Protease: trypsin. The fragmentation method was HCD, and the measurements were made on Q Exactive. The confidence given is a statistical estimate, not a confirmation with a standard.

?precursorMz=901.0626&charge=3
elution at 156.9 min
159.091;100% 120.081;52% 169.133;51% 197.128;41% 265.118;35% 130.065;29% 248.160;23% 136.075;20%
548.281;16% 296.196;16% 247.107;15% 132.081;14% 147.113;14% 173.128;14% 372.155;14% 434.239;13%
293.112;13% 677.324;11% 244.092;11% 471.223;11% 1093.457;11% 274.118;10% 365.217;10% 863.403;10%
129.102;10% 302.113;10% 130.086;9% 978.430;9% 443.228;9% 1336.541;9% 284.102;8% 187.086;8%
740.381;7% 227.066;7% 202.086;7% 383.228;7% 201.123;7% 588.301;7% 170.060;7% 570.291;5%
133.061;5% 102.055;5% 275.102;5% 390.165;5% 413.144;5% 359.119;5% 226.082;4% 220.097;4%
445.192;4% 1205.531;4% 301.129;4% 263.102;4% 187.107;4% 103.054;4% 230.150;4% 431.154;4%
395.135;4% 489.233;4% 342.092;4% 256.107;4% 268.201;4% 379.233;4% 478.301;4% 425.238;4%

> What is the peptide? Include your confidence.
EYPVVSIEDWFDQDDWENWTK (0.99)

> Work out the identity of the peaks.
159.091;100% [imm. W] 120.081;52% [imm. F] 169.133;51% [PV-28 internal] 197.128;41% [PV internal] 265.118;35% [a2] 130.065;29% [n/a] 248.160;23% [y2] 136.075;20% [imm. Y]
548.281;16% [y4] 296.196;16% [PVV internal] 247.107;15% [n/a] 132.081;14% [n/a] 147.113;14% [y1] 173.128;14% [SI-28 internal] 372.155;14% [b3-18] 434.239;13% [y3]
293.112;13% [b2] 677.324;11% [y5] 244.092;11% [DQ internal] 471.223;11% [b4-18] 1093.457;11% [y8] 274.118;10% [DW-28 internal] 365.217;10% [n/a] 863.403;10% [y6]
129.102;10% [y1-18] 302.113;10% [DW internal] 130.086;9% [y1-17] 978.430;9% [y7] 443.228;9% [n/a] 1336.541;9% [y10] 284.102;8% [n/a] 187.086;8% [n/a]
740.381;7% [n/a] 227.066;7% [n/a] 202.086;7% [n/a] 383.228;7% [PVVS internal] 201.123;7% [SI internal] 588.301;7% [b5] 170.060;7% [n/a] 570.291;5% [b5-18]
133.061;5% [n/a] 102.055;5% [a1] 275.102;5% [b2-18] 390.165;5% [b3] 413.144;5% [EDW-18 internal] 359.119;5% [DQD internal] 226.082;4% [n/a] 220.097;4% [n/a]
445.192;4% [SIED internal] 1205.531;4% [n/a] 301.129;4% [NW internal] 263.102;4% [FD internal] 187.107;4% [VS internal] 103.054;4% [n/a] 230.150;4% [y2-18] 431.154;4% [EDW internal]
395.135;4% [n/a] 489.233;4% [b4] 342.092;4% [n/a] 256.107;4% [n/a] 268.201;4% [n/a] 379.233;4% [n/a] 478.301;4% [n/a] 425.238;4% [n/a]

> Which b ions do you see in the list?
b2, b3, b4 and b5.

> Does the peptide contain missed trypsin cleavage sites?
None were missed.

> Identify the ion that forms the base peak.
m/z 159.091 is due to imm. W, that is, the immonium ion of tryptophan.

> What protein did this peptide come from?
Enolase (W5XWA0), residues 289 to 309; number of other genes with the same peptide: 3.